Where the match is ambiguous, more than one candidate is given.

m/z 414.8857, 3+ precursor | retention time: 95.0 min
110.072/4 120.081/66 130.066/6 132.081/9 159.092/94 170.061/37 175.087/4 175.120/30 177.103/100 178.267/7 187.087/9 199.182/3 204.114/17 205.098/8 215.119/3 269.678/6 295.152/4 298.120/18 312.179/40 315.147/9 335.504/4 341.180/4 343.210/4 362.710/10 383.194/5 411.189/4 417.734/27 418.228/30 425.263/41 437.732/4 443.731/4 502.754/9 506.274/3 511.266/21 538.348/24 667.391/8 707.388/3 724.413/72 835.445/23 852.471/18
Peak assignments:
  110.07 imm. H
  120.08 imm. F
  159.09 imm. W
  175.12 y1
  177.10 a2
  187.09 b2-18
  205.10 b2
  269.68 y4^2
  295.15 y2-17
  312.18 y2
  315.15 int WQ
  362.71 y6^2
  417.73 y7-18^2
  418.23 y7-17^2
  425.26 y3
  511.27 y8-17^2
  538.35 y4
  667.39 y5
  707.39 y6-17
  724.41 y6
  835.45 y7-17
  852.47 y7
Interpretation: GFWQGEIIHR
How sure: 0.99
Modifications: none; Calculated mass: 1241.6305 Da; Error: +3.8 ppm; Share of listed intensity explained: 82%; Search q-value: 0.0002; From protein: Sensor protein FixL (fixL, Q2JYD8); Position in protein: 65-74; Protein's organism: Rhizobium etli; Measured neutral mass: 1241.635 Da; Order not fixed by the main ion series: G1-F2

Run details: The sample analysed here came from Rhizobium etli CFN 42. Experimental condition: strain: CFN42; material: bacteroids from root nodules; setting: symbiosis with Phaseolus vulgaris; time: 18 days post-inoculation. Digestion: trypsin. Acquisition: HCD on LTQ.